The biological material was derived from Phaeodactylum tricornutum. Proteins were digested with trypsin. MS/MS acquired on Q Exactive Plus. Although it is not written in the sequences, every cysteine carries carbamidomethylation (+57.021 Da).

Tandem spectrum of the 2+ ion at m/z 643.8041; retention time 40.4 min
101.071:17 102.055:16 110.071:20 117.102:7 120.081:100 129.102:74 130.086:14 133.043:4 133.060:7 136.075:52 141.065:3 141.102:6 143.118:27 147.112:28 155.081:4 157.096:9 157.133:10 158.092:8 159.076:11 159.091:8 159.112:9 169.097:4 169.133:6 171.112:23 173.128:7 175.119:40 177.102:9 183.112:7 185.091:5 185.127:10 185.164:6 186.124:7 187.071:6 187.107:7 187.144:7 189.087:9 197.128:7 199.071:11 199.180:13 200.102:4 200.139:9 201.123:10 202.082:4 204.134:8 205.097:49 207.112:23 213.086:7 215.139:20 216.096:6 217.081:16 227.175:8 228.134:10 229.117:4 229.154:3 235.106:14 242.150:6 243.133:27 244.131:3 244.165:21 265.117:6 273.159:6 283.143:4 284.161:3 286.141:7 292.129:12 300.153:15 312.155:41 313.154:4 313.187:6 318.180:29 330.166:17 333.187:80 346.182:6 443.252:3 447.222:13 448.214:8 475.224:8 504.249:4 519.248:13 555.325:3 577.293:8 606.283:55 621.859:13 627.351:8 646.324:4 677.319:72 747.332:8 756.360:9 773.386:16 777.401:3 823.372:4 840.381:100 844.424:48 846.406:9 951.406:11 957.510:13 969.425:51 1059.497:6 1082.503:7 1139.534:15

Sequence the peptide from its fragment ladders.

The precursor's neutral mass is 1285.594 Da, given m/z 643.8041 and charge 2+.

Beginning at water plus a proton (19.018), read the y ions from the C-terminus:
y1 175.119: +156.101 = R
y3 333.187: +158.068 = a gap that fits A + S, or G + T (order open)
y4 448.214: +115.027 = D
y5 519.248: +71.034 = A
y6 606.283: +87.035 = S
y7 677.319: +71.036 = A
y8 840.381: +163.062 = Y
y9 969.425: +129.044 = E
y10 1082.503: +113.078 = L/I
y11 1139.534: +57.031 = G
Remainder from the last y ion to MH+: 147.07 = F

b ions, from the N-terminus, starting at a proton (1.007):
b2 205.097: +204.090 = a gap that fits F + G (order open)
b3 318.180: +113.083 = L/I
b4 447.222: +129.042 = E

From these steps alone: FGLEYASAD[gap 158.068]R. L stands for leucine or isoleucine, which have the same mass.

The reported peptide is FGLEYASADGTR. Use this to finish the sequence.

158.068 = GT (calculated 158.069)
Total: 1285.594 Da calculated, 1285.594 Da from the precursor.

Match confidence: 99%
Fragment ions: y1 = 175.119 | y3 = 333.187 | y4 = 448.214 | y5 = 519.248 | y6 = 606.283 | y7 = 677.319 | y8 = 840.381 | y9 = 969.425 | y10 = 1082.503 | y11 = 1139.534 | b2 = 205.097 | b3 = 318.180 | b4 = 447.222 | y1-NH3 = 158.092 | y9-H2O = 951.406 | a2 = 177.102 | internal AS-H2O = 141.065 | internal GL-CO = 143.118 | internal AS = 159.076 | internal GL = 171.112 | internal AD = 187.071 | internal YA-CO = 207.112 | internal LE-CO = 215.139 | internal YA = 235.106 | internal LE = 243.133 | internal GLE = 300.153 | imm E = 102.055 | imm F = 120.081 | imm Y = 136.075
Looks chimeric with: DTLIAQGIENGR (2+), giving b2 = 217.081 | b3 = 330.166 | y3 = 346.182 | b4 = 443.252 | y4 = 475.224 | y7 = 773.386 | y8 = 844.424 | y9 = 957.510